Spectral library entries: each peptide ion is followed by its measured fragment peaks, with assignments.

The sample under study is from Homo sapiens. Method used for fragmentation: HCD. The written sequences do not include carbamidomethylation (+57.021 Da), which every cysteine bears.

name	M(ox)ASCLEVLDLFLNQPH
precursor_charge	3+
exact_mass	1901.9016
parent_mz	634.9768
Mass;INTENSITY;assignment
1148.535;5.8;b10
1035.447;28.1;b9
983.495;16.4;y8
868.466;8.6;y7
807.337;30.8;b7
789.325;7.0;b7-H2O
755.383;40.0;y6
743.334;5.3;b7-CH4SO
708.268;36.5;b6
690.257;5.8;b6-H2O
644.267;5.0;b6-CH4SO
608.314;40.8;y5
591.288;4.9;y5-NH3
579.226;9.2;b5
495.230;34.6;y4
478.204;5.7;y4-NH3
466.143;5.9;b4
460.715;6.5;
404.171;9.7;
381.188;8.3;y3
378.195;5.9;y6^2+
364.160;10.9;y3-NH3
363.177;6.3;y3-H2O
354.638;6.5;
342.202;5.1;LEV internal
328.186;12.3;VLD internal
261.159;10.0;LF internal
253.129;100.0;y2
243.109;7.2;NQ internal
235.119;24.8;y2-H2O
233.164;15.3;LF-CO internal
229.118;25.7;EV internal
219.080;8.9;b2
201.123;14.1;EV-CO internal
191.085;5.0;a2
185.165;5.0;
156.077;23.7;y1
120.081;66.1;imm. F
110.071;6.6;imm. H
102.055;5.4;imm. E
Confidence in the match: firm, 99%

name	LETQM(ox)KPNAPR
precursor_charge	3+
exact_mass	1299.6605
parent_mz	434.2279
Mass;INTENSITY;assignment
830.429;2.4;
829.438;8.5;y7
765.438;21.2;y7-CH4SO
682.401;18.1;y6
554.306;100.0;y5
553.287;2.9;
552.289;2.6;
537.280;2.7;y5-NH3
529.783;2.6;
497.775;7.1;
471.248;2.2;
457.255;8.1;y4
441.237;2.2;
343.210;7.2;y3
341.147;2.8;
323.136;3.2;
322.917;10.9;
313.152;2.5;
295.142;2.1;
276.138;13.5;M(ox)K internal
272.172;11.7;y2
255.145;6.0;y2-NH3
243.135;18.3;b2
230.114;19.4;TQ internal
215.140;52.6;a2
213.088;2.9;
212.947;13.6;
212.140;14.0;
212.103;10.2;PN internal
210.951;37.9;
208.953;13.4;
197.129;6.1;
195.077;8.5;
184.109;2.1;PN-CO internal
175.119;2.5;y1
167.081;2.3;
152.107;3.0;
149.024;8.4;
129.103;20.8;
119.082;7.1;
Confidence in the match: firm, 99%

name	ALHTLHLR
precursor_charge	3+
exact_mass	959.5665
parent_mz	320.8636
Mass;INTENSITY;assignment
649.380;25.0;
639.396;58.3;y5
622.373;4.3;y5-NH3
621.388;4.2;y5-H2O
595.372;3.3;
538.349;30.4;y4
425.263;29.8;y3
408.237;6.3;y3-NH3
388.731;35.1;y6^2+
379.726;46.9;y6-H2O^2+
371.213;3.6;
362.183;3.2;
352.199;9.5;LHT internal
334.188;5.5;LHT-H2O internal
309.183;3.2;
303.142;45.1;
297.185;8.5;y7^3+
290.162;5.6;
288.204;32.9;y2
271.177;3.8;y2-NH3
269.677;4.5;y4^2+
260.150;11.6;
259.490;28.1;y6^3+
253.486;6.8;
251.151;22.9;LH internal
239.115;17.1;HT internal
234.125;7.7;
231.135;3.3;
223.156;6.4;LH-CO internal
213.135;19.5;y3^2+
195.088;4.6;
187.145;11.2;
185.130;4.3;b2
175.120;26.3;y1
166.098;5.8;
166.062;6.1;
158.093;3.3;y1-NH3
157.134;50.4;a2
129.103;3.3;
110.072;100.0;imm. H
Confidence in the match: firm, 99%

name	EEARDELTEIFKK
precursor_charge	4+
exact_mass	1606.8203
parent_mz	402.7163
Mass;INTENSITY;assignment
765.458;62.8;y6
712.295;67.9;b6-H2O
694.283;18.2;
664.409;70.2;y5
646.395;18.8;y5-H2O
585.311;25.5;
583.252;100.0;b5-H2O
535.365;96.0;y4
514.268;22.6;RDEL internal
495.290;18.8;y8-H2O^2+
472.218;52.1;EARD internal
468.222;31.4;b4-H2O
450.591;21.9;y11^3+
444.920;15.1;
439.775;23.1;y7^2+
426.911;22.8;y10^3+
422.279;84.0;y3
383.232;67.6;y6^2+
381.185;15.4;
343.174;18.4;ARD internal
323.701;28.2;y5-H2O^2+
312.122;22.0;b3-H2O
276.173;56.3;FK internal
275.210;38.7;y2
245.079;25.4;DE internal
241.083;56.1;b2-H2O
234.616;26.7;b4-H2O^2+
231.100;48.7;a2
225.610;22.6;
217.084;17.2;DE-CO internal
215.140;17.8;LT internal
213.088;44.3;
203.104;39.4;
197.130;19.4;LT-H2O internal
195.078;42.8;
167.083;20.0;
147.114;34.1;y1
130.088;19.5;y1-NH3
129.103;90.2;y1-H2O
120.082;25.2;imm. F
Confidence in the match: firm, 99%